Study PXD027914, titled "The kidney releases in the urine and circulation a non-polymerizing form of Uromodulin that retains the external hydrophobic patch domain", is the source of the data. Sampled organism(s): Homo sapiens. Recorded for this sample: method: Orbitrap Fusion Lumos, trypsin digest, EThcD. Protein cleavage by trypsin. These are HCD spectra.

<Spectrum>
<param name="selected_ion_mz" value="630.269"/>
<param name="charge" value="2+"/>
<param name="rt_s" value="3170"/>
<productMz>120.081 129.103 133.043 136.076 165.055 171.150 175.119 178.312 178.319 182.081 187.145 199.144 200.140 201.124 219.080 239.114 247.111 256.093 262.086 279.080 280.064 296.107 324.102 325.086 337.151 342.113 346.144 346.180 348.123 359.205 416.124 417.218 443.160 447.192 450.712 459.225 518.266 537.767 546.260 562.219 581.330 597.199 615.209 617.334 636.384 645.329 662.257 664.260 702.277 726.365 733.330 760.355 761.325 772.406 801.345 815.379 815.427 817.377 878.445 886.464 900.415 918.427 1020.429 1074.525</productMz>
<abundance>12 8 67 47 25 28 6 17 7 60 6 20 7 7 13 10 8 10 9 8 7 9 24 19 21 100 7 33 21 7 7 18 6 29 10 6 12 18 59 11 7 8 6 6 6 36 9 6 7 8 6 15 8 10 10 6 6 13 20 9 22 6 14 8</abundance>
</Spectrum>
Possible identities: {"VVM(ox)AEVDGTC(cam)Y": "near certain"}
Monoisotopic mass: 1258.5210 Da
Intensity explained: 64%
Cleavages seen: 9 of 10
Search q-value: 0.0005
Source protein: Isoform 1 of Immunoglobulin heavy constant alpha 1 (IGHA1, P01876-1)
Taxon: Homo sapiens
Measured neutral mass: 1258.523 Da
Residues whose order the peaks leave open: none
Matched peaks:
ion	m/z
y1	182.081
y2	342.113
y3	443.160
y5	615.209
b2	199.144
b3	346.180
b4	417.218
b5	546.260
b6	645.329
b7	760.355
b8	817.377
b9	918.427
y2-H2O	324.102
y5-H2O	597.199
b6-CH4SO	581.330
b9-H2O	900.415
a2	171.150
a5	518.266
a6	617.334
int M(ox)A	219.080
int VM(ox)	247.111
int TC(cam)	262.086
int M(ox)AE	348.123
int VM(ox)AE	447.192
imm. C(cam)	133.043
imm. Y	136.076